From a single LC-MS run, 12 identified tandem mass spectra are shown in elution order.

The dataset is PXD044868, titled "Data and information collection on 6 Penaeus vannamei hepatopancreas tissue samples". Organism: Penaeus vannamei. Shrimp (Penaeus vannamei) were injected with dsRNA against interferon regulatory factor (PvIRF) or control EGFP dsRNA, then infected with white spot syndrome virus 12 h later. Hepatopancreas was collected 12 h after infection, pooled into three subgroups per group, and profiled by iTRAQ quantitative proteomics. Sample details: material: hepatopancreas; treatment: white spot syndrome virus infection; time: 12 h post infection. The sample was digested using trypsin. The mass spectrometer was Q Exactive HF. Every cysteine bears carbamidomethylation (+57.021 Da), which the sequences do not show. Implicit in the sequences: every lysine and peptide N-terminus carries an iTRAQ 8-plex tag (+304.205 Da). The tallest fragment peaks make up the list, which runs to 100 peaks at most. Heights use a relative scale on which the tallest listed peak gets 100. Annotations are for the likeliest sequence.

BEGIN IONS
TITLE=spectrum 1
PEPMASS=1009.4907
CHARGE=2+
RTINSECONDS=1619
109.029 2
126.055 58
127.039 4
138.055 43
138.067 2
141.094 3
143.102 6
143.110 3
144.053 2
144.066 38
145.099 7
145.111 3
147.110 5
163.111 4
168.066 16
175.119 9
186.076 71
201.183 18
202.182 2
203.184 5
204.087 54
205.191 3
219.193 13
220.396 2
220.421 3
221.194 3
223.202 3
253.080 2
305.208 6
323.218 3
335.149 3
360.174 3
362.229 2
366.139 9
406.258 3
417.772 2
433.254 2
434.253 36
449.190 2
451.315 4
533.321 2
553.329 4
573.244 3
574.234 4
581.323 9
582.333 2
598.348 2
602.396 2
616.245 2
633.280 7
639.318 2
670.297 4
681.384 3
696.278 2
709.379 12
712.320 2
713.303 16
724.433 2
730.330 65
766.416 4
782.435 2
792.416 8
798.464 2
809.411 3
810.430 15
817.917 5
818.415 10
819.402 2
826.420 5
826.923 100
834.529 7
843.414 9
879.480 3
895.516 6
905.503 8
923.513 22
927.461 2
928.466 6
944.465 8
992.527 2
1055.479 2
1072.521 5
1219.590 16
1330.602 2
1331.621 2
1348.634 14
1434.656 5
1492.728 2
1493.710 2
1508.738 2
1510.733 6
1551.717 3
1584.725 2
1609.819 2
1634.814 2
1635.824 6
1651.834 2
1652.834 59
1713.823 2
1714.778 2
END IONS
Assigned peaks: [(175.119, "y1"), (335.149, "y2"), (449.190, "y3"), (633.280, "y5"), (730.330, "y6"), (843.414, "y7"), (944.465, "y8"), (1072.521, "y9"), (1219.590, "y10"), (434.253, "b1"), (581.323, "b2"), (709.379, "b3"), (810.430, "b4"), (923.513, "b5"), (616.245, "y5-NH3"), (712.320, "y6-H2O"), (713.303, "y6-NH3"), (792.416, "b4-H2O"), (905.503, "b5-H2O"), (406.258, "a1"), (553.329, "a2"), (681.384, "a3"), (782.435, "a4"), (895.516, "a5"), (138.055, "ox HexNAc fragment"), (144.066, "ox HexNAc fragment"), (168.066, "ox HexNAc-2H2O"), (186.076, "ox HexNAc-H2O"), (204.087, "ox HexNAc"), (366.139, "ox HexHexNAc"), (826.923, "Y0 2+"), (928.466, "Y1 2+"), (1652.834, "Y0")]
Suggested sequence: EFQTLPPSNCR + O-linked sugar of composition HexNAc1Hex1 (+365.132 Da) (site open)
ID confidence: 90%
Neutral mass: 2016.967 Da

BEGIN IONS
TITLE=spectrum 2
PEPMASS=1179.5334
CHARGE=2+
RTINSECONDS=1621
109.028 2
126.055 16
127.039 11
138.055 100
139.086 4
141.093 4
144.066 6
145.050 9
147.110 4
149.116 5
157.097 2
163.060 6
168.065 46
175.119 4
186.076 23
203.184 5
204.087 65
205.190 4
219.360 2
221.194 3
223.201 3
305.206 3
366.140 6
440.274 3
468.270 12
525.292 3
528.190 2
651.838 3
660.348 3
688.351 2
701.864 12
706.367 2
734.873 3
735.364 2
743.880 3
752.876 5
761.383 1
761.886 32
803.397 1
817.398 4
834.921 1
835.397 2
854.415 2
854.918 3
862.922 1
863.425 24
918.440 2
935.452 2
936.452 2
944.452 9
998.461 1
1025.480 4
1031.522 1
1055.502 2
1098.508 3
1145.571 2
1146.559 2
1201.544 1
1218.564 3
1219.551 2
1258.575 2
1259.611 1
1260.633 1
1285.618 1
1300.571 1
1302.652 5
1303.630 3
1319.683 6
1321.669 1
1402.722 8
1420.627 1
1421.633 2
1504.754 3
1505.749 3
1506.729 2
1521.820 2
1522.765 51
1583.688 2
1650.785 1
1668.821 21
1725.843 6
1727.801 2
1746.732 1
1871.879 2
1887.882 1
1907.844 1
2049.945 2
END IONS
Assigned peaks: [(175.119, "y1"), (468.270, "b1"), (525.292, "b2"), (688.351, "b3"), (817.398, "b4"), (918.440, "b5"), (1031.522, "b6"), (1145.571, "b7"), (835.397, "y7-NH3"), (440.274, "a1"), (138.055, "ox HexNAc fragment"), (144.066, "ox HexNAc fragment"), (168.065, "ox HexNAc-2H2O"), (186.076, "ox HexNAc-H2O"), (204.087, "ox HexNAc"), (366.140, "ox HexHexNAc"), (528.190, "ox Hex2HexNAc"), (660.348, "Y0 2+"), (761.886, "Y1 2+"), (834.921, "Y1+Fuc 2+"), (863.425, "Y2 2+"), (936.452, "Y2+Fuc 2+"), (944.452, "Y3 2+"), (1025.480, "Y4 2+"), (1319.683, "Y0"), (1522.765, "Y1"), (1668.821, "Y1+Fuc"), (1725.843, "Y2"), (1871.879, "Y2+Fuc"), (1887.882, "Y3"), (2049.945, "Y4")]
Suggested sequence: YGYETLN(HexNAc2Hex3Fuc1)R
ID confidence: 90%
Monoisotopic mass: 2357.0575 Da; Source protein: Putative lysosomal alpha-glucosidase-like (C7M84_015580, A0A423SQ98); Protein's organism: Penaeus vannamei; Neutral mass: 2357.052 Da; Order taken from the database: none

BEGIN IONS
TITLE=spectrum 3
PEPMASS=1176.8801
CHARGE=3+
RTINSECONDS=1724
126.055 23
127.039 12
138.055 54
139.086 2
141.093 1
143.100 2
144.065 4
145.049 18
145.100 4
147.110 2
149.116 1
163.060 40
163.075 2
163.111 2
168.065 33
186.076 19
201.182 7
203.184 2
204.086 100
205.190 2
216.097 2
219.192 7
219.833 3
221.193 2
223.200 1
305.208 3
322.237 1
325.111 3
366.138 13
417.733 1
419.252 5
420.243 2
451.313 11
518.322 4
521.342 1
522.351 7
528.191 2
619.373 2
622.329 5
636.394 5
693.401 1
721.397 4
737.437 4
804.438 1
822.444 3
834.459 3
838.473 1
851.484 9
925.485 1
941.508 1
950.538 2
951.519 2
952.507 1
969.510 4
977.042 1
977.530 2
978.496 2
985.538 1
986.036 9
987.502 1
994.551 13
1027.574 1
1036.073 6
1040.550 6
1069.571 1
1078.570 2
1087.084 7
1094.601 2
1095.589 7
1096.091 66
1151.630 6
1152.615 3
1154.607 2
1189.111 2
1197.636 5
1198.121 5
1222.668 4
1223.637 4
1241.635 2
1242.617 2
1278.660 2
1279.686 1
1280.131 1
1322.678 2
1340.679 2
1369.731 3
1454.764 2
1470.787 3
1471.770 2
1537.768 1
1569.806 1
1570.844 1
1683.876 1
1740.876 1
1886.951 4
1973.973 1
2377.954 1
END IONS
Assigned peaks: [(451.313, "y1"), (522.351, "y2"), (636.394, "y3"), (737.437, "y4"), (851.484, "y5"), (1094.601, "y8"), (1151.630, "y9"), (1222.668, "y10"), (1369.731, "y11"), (1470.787, "y12"), (419.252, "b1"), (518.322, "b2"), (619.373, "b3"), (951.519, "b7"), (1537.768, "b13"), (834.459, "y5-NH3"), (417.733, "y5-NH3 2+"), (138.055, "ox HexNAc fragment"), (144.065, "ox HexNAc fragment"), (168.065, "ox HexNAc-2H2O"), (186.076, "ox HexNAc-H2O"), (204.086, "ox HexNAc"), (366.138, "ox HexHexNAc"), (528.191, "ox Hex2HexNAc"), (994.551, "Y0 2+"), (1096.091, "Y1 2+"), (1197.636, "Y2 2+"), (1278.660, "Y3 2+"), (216.097, "internal NT"), (305.208, "intact tag")]
Suggested sequence: N(HexNAc2Hex7)VTFAGGSVNTNAK
ID confidence: 90%
Monoisotopic mass: 3527.6233 Da; Source protein: Protein mesh (C7M84_003489, A0A423TMW9); Protein's organism: Penaeus vannamei; Neutral mass: 3527.618 Da; Order taken from the database: S8-V9

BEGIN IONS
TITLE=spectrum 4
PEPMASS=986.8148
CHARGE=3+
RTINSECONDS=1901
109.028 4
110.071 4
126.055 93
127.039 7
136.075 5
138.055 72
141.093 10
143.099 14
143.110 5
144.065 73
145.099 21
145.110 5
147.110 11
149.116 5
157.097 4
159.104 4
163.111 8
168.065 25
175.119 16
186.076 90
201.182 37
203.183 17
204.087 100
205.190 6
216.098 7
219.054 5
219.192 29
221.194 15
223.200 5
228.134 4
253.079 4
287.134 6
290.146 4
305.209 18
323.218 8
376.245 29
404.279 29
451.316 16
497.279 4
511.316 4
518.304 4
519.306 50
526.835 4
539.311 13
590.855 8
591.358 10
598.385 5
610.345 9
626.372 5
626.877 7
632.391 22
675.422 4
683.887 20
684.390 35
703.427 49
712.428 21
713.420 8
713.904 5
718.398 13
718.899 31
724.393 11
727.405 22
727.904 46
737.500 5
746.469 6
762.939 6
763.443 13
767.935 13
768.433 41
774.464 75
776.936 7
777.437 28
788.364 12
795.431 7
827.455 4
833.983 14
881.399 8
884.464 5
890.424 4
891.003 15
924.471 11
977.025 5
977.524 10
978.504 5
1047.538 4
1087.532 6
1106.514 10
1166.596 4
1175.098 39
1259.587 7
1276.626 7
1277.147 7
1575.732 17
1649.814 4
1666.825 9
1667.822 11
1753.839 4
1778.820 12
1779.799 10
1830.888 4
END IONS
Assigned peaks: [(175.119, "y1"), (290.146, "y2"), (881.399, "y7"), (1106.514, "y9"), (1575.732, "y14"), (788.364, "y14 2+"), (1830.888, "y17"), (404.279, "b1"), (519.306, "b2"), (632.391, "b3"), (703.427, "b4"), (774.464, "b5"), (746.469, "a5"), (138.055, "ox HexNAc fragment"), (144.065, "ox HexNAc fragment"), (168.065, "ox HexNAc-2H2O"), (186.076, "ox HexNAc-H2O"), (204.087, "ox HexNAc"), (1175.098, "Y0 2+"), (1276.626, "Y1 2+"), (136.075, "Y immonium")]
Suggested sequence: VDLAAPPSSTPQPTYTEDR, carrying O-linked sugar of composition HexNAc3 (+609.238 Da) at an undetermined site
ID confidence: 90%
Neutral mass: 2957.423 Da

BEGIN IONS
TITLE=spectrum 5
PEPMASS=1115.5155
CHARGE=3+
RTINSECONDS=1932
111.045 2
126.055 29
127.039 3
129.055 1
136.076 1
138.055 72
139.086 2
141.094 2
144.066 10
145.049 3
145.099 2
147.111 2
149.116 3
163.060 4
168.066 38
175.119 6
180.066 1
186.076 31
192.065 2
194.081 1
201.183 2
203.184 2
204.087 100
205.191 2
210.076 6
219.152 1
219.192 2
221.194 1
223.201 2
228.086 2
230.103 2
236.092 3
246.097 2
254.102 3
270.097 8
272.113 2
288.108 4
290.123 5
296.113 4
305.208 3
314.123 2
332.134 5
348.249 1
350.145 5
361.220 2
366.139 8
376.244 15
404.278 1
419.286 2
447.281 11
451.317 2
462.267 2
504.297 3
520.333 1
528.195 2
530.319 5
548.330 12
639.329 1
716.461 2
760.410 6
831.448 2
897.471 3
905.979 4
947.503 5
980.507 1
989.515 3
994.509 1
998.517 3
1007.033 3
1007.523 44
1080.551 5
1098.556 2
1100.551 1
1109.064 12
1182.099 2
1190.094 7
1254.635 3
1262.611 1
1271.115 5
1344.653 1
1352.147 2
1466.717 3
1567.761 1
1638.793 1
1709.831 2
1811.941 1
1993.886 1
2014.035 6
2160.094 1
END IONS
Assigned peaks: [(175.119, "y1"), (361.220, "y3"), (462.267, "y4"), (980.507, "y8"), (376.244, "b1"), (447.281, "b2"), (548.330, "b3"), (760.410, "b5"), (831.448, "b6"), (994.509, "b7"), (530.319, "b3-H2O"), (348.249, "a1"), (419.286, "a2"), (520.333, "a3"), (138.055, "ox HexNAc fragment"), (144.066, "ox HexNAc fragment"), (168.066, "ox HexNAc-2H2O"), (186.076, "ox HexNAc-H2O"), (204.087, "ox HexNAc"), (366.139, "ox HexHexNAc"), (528.195, "ox Hex2HexNAc"), (905.979, "Y0 2+"), (1007.523, "Y1 2+"), (1080.551, "Y1+Fuc 2+"), (1109.064, "Y2 2+"), (1182.099, "Y2+Fuc 2+"), (1190.094, "Y3 2+"), (1271.115, "Y4 2+"), (1352.147, "Y5 2+"), (2014.035, "Y1"), (2160.094, "Y1+Fuc"), (136.076, "Y immonium"), (305.208, "intact tag")]
Suggested sequence: AATPDAYQNLTSVR, glycosylated (about 1534 Da of glycan, composition uncertain)
ID confidence: 90%
Neutral mass: 3343.525 Da

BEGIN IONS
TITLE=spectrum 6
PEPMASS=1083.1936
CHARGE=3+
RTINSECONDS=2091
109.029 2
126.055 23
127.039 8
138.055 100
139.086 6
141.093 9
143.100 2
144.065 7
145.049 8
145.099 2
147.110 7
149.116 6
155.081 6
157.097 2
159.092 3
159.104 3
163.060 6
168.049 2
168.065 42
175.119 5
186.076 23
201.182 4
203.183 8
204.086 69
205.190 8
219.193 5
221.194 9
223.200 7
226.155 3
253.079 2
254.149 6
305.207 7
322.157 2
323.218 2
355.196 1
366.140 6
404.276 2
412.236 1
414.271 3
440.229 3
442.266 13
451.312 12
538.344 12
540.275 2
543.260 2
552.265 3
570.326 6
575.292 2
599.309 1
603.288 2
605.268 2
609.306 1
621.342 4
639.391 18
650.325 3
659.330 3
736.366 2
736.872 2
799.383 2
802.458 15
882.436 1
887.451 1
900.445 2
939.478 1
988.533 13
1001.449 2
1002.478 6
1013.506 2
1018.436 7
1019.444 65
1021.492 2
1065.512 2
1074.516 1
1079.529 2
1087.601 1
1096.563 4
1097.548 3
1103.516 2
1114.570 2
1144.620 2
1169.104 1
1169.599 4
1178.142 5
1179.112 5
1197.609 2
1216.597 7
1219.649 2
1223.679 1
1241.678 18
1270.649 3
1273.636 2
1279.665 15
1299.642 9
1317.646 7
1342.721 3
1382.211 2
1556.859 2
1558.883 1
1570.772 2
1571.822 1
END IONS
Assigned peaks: [(451.312, "y1"), (538.344, "y2"), (639.391, "y3"), (802.458, "y4"), (988.533, "y5"), (1087.601, "y6"), (1144.620, "y7"), (1241.678, "y8"), (621.342, "y8 2+"), (1342.721, "y9"), (1556.859, "y11"), (442.266, "b1"), (570.326, "b2"), (900.445, "b5"), (1114.570, "b7"), (1223.679, "y8-H2O"), (882.436, "b5-H2O"), (1096.563, "b7-H2O"), (1097.548, "b7-NH3"), (414.271, "a1"), (138.055, "ox HexNAc fragment"), (144.065, "ox HexNAc fragment"), (168.065, "ox HexNAc-2H2O"), (186.076, "ox HexNAc-H2O"), (204.086, "ox HexNAc"), (366.140, "ox HexHexNAc"), (1178.142, "Y0 2+"), (1279.665, "Y1 2+"), (155.081, "internal PG"), (157.097, "internal GV"), (254.149, "internal PGV"), (355.196, "internal TPGV"), (440.229, "internal PGVW"), (603.288, "internal PGVWY"), (159.092, "W immonium")]
Suggested sequence: HQN(HexNAc2Hex3)DTLTPGVWYTSK
ID confidence: 90%
Monoisotopic mass: 3246.5652 Da; Source protein: Putative alpha-L-fucosidase (C7M84_020018, A0A3R7LT31); Protein's organism: Penaeus vannamei; Neutral mass: 3246.559 Da; Order taken from the database: N3-D4

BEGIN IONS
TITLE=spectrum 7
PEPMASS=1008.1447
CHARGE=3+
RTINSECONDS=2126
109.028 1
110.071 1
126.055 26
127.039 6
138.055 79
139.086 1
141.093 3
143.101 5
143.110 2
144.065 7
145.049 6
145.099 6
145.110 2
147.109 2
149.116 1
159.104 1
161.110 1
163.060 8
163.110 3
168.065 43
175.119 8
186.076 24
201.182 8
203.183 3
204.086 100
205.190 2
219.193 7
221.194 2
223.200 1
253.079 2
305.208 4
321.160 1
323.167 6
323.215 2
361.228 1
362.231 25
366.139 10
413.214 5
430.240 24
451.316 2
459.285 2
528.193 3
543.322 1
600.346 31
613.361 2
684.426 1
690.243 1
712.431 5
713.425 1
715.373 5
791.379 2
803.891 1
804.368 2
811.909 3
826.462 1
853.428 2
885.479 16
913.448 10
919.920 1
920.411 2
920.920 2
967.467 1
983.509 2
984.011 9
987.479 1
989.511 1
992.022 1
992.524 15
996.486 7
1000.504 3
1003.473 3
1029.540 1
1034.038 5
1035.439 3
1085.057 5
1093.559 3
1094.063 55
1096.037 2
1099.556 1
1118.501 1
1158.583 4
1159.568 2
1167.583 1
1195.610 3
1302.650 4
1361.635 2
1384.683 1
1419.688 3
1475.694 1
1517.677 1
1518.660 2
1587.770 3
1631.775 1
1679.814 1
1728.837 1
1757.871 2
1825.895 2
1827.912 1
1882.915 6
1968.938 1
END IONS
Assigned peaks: [(175.119, "y1"), (430.240, "y4"), (543.322, "y5"), (600.346, "y6"), (715.373, "y7"), (885.479, "y9"), (1000.504, "y10"), (1158.583, "y12"), (811.909, "y17 2+"), (362.231, "b1"), (459.285, "b2"), (613.361, "b4"), (712.431, "b5"), (826.462, "b6"), (1099.556, "b9"), (1384.683, "b12"), (413.214, "y4-NH3"), (138.055, "ox HexNAc fragment"), (144.065, "ox HexNAc fragment"), (168.065, "ox HexNAc-2H2O"), (186.076, "ox HexNAc-H2O"), (204.086, "ox HexNAc"), (366.139, "ox HexHexNAc"), (528.193, "ox Hex2HexNAc"), (992.524, "Y0 2+"), (1094.063, "Y1 2+"), (1195.610, "Y2 2+")]
Suggested sequence: GPPGVNGTDGLDGLPGTR with an N-glycan of about 1038 Da, composition not settled
ID confidence: 90%
Neutral mass: 3021.412 Da

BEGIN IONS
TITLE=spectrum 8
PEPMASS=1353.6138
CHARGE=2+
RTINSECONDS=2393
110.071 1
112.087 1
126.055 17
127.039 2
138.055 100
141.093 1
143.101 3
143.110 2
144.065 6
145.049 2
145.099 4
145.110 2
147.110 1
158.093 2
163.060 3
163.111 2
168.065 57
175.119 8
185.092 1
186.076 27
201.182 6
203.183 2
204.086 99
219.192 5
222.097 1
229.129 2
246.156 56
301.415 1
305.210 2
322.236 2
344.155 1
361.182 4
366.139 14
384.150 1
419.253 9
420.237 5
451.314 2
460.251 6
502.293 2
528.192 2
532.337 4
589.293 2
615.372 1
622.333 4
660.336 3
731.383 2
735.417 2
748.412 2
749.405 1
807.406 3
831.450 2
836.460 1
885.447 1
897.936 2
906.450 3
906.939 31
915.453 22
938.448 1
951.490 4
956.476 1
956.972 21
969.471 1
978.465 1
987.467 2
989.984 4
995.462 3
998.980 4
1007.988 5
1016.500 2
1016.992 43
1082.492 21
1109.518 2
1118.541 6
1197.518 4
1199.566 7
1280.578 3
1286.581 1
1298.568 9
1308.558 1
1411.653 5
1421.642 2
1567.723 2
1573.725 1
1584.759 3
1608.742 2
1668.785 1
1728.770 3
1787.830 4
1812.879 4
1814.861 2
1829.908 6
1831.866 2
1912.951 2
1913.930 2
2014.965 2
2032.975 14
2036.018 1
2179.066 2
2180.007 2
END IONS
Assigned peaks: [(175.119, "y1"), (246.156, "y2"), (361.182, "y3"), (460.251, "y4"), (589.293, "y5"), (660.336, "y6"), (807.406, "y7"), (938.448, "y8"), (995.462, "y9"), (1082.492, "y10"), (1197.518, "y11"), (1298.568, "y12"), (1411.653, "y13"), (419.253, "b1"), (532.337, "b2"), (748.412, "b4"), (1584.759, "b12"), (158.093, "y1-NH3"), (229.129, "y2-NH3"), (344.155, "y3-NH3"), (615.372, "b3-H2O"), (731.383, "b4-NH3"), (1567.723, "b12-NH3"), (138.055, "ox HexNAc fragment"), (144.065, "ox HexNAc fragment"), (168.065, "ox HexNAc-2H2O"), (186.076, "ox HexNAc-H2O"), (204.086, "ox HexNAc"), (366.139, "ox HexHexNAc"), (528.192, "ox Hex2HexNAc"), (915.453, "Y0 2+"), (1016.992, "Y1 2+"), (1118.541, "Y2 2+"), (1199.566, "Y3 2+"), (1829.908, "Y0"), (2032.975, "Y1"), (112.087, "R-NH3 immonium"), (305.210, "intact tag")]
Suggested sequence: N(HexNAc2Hex2Fuc1)ITDSGMFAEVDAR
ID confidence: 90%
Monoisotopic mass: 2705.2155 Da; Source protein: Carbonic anhydrase (L7VX65); Protein's organism: Penaeus vannamei; Neutral mass: 2705.213 Da; Order taken from the database: none

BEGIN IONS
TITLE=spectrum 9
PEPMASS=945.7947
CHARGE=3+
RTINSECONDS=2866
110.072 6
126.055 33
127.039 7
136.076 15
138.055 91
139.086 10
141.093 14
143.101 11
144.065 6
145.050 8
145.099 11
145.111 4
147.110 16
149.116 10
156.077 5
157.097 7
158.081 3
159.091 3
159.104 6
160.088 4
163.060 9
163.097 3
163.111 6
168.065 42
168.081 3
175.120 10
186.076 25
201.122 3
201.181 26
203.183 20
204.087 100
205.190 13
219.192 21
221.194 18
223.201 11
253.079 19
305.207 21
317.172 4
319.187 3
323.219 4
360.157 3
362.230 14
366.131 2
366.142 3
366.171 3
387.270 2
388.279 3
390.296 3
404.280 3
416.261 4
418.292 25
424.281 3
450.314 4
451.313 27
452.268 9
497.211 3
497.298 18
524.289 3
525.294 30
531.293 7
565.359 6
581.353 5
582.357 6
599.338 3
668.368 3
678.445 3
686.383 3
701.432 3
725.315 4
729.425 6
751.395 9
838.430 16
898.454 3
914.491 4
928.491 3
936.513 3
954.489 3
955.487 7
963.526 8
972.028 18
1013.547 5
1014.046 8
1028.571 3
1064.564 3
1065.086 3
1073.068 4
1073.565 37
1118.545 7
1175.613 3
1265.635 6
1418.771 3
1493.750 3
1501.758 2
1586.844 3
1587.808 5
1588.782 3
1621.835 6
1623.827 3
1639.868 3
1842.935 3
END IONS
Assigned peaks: [(451.313, "y1"), (565.359, "y2"), (678.445, "y3"), (1418.771, "y9"), (362.230, "b1"), (525.294, "b2"), (751.395, "b4"), (898.454, "b5"), (955.487, "b6"), (1118.545, "b7"), (1265.635, "b8"), (1028.571, "y6-NH3"), (497.298, "a2"), (138.055, "ox HexNAc fragment"), (144.065, "ox HexNAc fragment"), (168.065, "ox HexNAc-2H2O"), (186.076, "ox HexNAc-H2O"), (204.087, "ox HexNAc"), (366.142, "ox HexHexNAc"), (972.028, "Y0 2+"), (1073.565, "Y1 2+"), (136.076, "Y immonium")]
Suggested sequence: GYPEFGYFLN(HexNAc2Hex3)K
ID confidence: 90%
Monoisotopic mass: 2834.3622 Da; Source protein: Alpha-galactosidase (C7M84_017177, A0A423SKV4); Protein's organism: Penaeus vannamei; Neutral mass: 2834.362 Da; Order taken from the database: P3-E4

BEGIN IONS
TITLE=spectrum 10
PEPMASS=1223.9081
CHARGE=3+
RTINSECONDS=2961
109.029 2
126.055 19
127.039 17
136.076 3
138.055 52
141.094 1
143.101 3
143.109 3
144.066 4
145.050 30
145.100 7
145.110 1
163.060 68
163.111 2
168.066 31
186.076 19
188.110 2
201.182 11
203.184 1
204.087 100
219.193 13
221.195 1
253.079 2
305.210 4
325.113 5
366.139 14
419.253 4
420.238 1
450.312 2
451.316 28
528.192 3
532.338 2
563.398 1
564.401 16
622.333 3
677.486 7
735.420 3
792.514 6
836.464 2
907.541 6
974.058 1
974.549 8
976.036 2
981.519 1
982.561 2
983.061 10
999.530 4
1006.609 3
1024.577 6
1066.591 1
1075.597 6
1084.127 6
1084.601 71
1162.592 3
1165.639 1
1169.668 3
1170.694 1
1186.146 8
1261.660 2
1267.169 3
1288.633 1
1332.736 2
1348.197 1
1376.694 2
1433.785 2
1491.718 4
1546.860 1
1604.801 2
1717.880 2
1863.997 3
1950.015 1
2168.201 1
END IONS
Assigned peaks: [(451.316, "y1"), (564.401, "y2"), (677.486, "y3"), (792.514, "y4"), (907.541, "y5"), (1006.609, "y6"), (1169.668, "y7"), (1332.736, "y8"), (1433.785, "y9"), (1546.860, "y10"), (419.253, "b1"), (532.338, "b2"), (1288.633, "b8"), (138.055, "ox HexNAc fragment"), (144.066, "ox HexNAc fragment"), (168.066, "ox HexNAc-2H2O"), (186.076, "ox HexNAc-H2O"), (204.087, "ox HexNAc"), (366.139, "ox HexHexNAc"), (528.192, "ox Hex2HexNAc"), (983.061, "Y0 2+"), (1084.601, "Y1 2+"), (1186.146, "Y2 2+"), (1267.169, "Y3 2+"), (1348.197, "Y4 2+"), (2168.201, "Y1"), (136.076, "Y immonium"), (305.210, "intact tag")]
Suggested sequence: N(HexNAc2Hex8)LTYYVDDIIK with an M+2 precursor
ID confidence: 90%
Monoisotopic mass: 3666.6893 Da; Neutral mass: 3668.702 Da (M+2 peak); Order taken from the database: none

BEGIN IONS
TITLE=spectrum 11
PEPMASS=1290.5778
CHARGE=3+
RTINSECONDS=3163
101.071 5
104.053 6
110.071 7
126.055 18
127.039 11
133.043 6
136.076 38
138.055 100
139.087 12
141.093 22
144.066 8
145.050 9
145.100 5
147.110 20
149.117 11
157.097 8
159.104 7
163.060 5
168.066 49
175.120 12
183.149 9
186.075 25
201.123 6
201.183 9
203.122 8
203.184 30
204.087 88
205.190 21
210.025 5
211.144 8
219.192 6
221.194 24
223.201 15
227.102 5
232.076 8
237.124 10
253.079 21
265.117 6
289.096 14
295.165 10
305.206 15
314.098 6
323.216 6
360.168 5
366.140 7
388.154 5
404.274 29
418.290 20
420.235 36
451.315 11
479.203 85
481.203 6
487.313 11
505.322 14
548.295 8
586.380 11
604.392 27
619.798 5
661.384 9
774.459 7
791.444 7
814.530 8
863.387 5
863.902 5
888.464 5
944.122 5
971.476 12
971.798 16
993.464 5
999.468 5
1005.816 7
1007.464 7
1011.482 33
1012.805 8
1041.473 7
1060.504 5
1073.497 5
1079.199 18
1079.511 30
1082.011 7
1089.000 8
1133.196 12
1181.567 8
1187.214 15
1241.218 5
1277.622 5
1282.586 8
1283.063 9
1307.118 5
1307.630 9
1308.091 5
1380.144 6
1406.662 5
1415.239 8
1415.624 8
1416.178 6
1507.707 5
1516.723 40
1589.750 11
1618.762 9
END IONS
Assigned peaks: [(175.120, "y1"), (479.203, "y4"), (619.798, "y10 2+"), (863.387, "y14 2+"), (420.235, "b1"), (548.295, "b2"), (661.384, "b3"), (774.459, "b4"), (138.055, "ox HexNAc fragment"), (144.066, "ox HexNAc fragment"), (168.066, "ox HexNAc-2H2O"), (186.075, "ox HexNAc-H2O"), (204.087, "ox HexNAc"), (366.140, "ox HexHexNAc"), (1011.482, "Y1 3+"), (1079.199, "Y2 3+"), (1133.196, "Y3 3+"), (1187.214, "Y4 3+"), (1241.218, "Y5 3+"), (1516.723, "Y1 2+"), (1589.750, "Y1+Fuc 2+"), (201.123, "internal LS"), (101.071, "Q immonium"), (133.043, "C(cam) immonium")]
Suggested sequence: DQLLSN(HexNAc2Hex3Fuc1)ETQEEIREVFDGSCR with an M+2 precursor
ID confidence: 90%
Monoisotopic mass: 3866.7305 Da; Neutral mass: 3868.712 Da (M+2 peak); Order taken from the database: S5-E7, T8-E11, I12-D17, G18-C20

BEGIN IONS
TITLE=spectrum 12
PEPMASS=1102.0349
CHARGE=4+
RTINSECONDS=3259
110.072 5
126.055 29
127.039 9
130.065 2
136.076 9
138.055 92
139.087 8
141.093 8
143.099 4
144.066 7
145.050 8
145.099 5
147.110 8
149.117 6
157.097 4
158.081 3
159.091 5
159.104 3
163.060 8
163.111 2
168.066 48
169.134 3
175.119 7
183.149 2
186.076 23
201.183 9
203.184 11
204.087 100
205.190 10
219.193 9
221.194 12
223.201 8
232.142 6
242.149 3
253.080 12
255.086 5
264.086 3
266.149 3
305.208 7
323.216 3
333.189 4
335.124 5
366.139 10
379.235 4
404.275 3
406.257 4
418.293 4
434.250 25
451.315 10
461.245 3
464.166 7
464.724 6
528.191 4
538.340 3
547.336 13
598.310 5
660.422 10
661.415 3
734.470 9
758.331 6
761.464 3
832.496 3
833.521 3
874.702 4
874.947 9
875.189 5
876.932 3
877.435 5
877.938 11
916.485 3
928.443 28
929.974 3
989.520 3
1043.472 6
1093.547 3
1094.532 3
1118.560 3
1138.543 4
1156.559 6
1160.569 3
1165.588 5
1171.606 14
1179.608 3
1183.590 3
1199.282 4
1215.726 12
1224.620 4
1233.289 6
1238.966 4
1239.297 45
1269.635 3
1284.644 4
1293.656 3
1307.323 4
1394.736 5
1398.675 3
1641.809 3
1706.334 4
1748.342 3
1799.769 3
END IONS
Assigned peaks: [(175.119, "y1"), (232.142, "y2"), (333.189, "y3"), (461.245, "y4"), (598.310, "y5"), (758.331, "y6"), (928.443, "y8"), (464.724, "y8 2+"), (1043.472, "y9"), (1156.559, "y10"), (1269.635, "y11"), (1398.675, "y12"), (989.520, "y14 2+"), (1118.560, "y16 2+"), (434.250, "b1"), (547.336, "b2"), (660.422, "b3"), (761.464, "b4"), (832.496, "b5"), (1138.543, "y10-H2O"), (1224.620, "y18-H2O 2+"), (406.257, "a1"), (138.055, "ox HexNAc fragment"), (144.066, "ox HexNAc fragment"), (168.066, "ox HexNAc-2H2O"), (186.076, "ox HexNAc-H2O"), (204.087, "ox HexNAc"), (366.139, "ox HexHexNAc"), (528.191, "ox Hex2HexNAc"), (1171.606, "Y0 3+"), (1239.297, "Y1 3+"), (110.072, "H immonium")]
Suggested sequence: EILTAN(HexNAc2Hex3)TTEEEFKEILDGLCHQTGR
ID confidence: 90%
Monoisotopic mass: 4404.1250 Da; Source protein: Pulmonary surfactant-associated protein B (C7M84_011290, A0A423UA78); Protein's organism: Penaeus vannamei; Neutral mass: 4404.110 Da; Order taken from the database: N6-E9, F12-K13, G18-L19